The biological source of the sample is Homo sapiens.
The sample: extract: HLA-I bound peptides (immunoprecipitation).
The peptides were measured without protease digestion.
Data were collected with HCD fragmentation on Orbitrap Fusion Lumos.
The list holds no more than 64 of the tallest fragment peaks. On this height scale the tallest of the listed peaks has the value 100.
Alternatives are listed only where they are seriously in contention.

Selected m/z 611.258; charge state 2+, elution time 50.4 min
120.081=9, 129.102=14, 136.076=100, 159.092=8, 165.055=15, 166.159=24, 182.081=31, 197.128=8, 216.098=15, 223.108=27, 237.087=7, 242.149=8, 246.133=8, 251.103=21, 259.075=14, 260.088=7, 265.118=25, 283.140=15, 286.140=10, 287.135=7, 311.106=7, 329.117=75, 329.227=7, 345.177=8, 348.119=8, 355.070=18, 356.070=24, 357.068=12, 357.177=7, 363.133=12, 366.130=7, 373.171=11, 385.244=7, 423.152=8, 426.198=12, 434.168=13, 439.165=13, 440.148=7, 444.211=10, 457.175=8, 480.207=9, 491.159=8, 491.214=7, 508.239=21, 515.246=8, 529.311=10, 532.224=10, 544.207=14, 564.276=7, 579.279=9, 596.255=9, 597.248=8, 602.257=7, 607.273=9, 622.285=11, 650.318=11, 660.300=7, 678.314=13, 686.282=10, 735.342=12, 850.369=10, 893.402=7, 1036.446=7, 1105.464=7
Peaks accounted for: 182.081 -> y1 +Y, 329.117 -> y2 +M[+15.9949], 457.175 -> y3 +Q, 544.207 -> y4 +S, 686.282 -> y6 +AA, 251.103 -> b2 +YS, 366.130 -> b3 +D, 423.152 -> b4 +G, 607.273 -> b6 +LA, 678.314 -> b7 +A, 893.402 -> b9 +SQ, 265.118 -> y2-CH4SO, 311.106 -> y2-H2O, 439.165 -> y3-H2O, 440.148 -> y3-NH3, 480.207 -> y4-CH4SO, 622.285 -> y6-CH4SO, 348.119 -> b3-H2O, 660.300 -> b7-H2O, 223.108 -> a2, 579.279 -> a6, 650.318 -> a7, 602.257 -> parent-H2O^2, 216.098 -> int. SQ, 242.149 -> int. GLA, 260.088 -> int. SDG, 286.140 -> int. DGL, 287.135 -> int. ASQ, 357.177 -> int. DGLA, 363.133 -> int. SQM[+15.9949], 373.171 -> int. SDGL, 434.168 -> int. ASQM[+15.9949], 136.076 -> immonium Y
Possible peptides: {"YSDGLAASQM[+15.9949]Y": "99%"}
Modified residues: oxidation on M10; Molecular formula: C52H76N12O20S; Theoretical neutral mass: 1220.5020 Da; Bond coverage: 9 of 10; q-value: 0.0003; From protein: Pre-B-cell leukemia transcription factor 1 (PBX1, P40424); Location: 384-394; Taxon: Homo sapiens
Another precursor seems to contribute: VSWDGNPERY, charge 2, m/z 611.78; its peaks: 564.276 -> y4, 735.342 -> y6, 850.369 -> y7, 1036.446 -> y8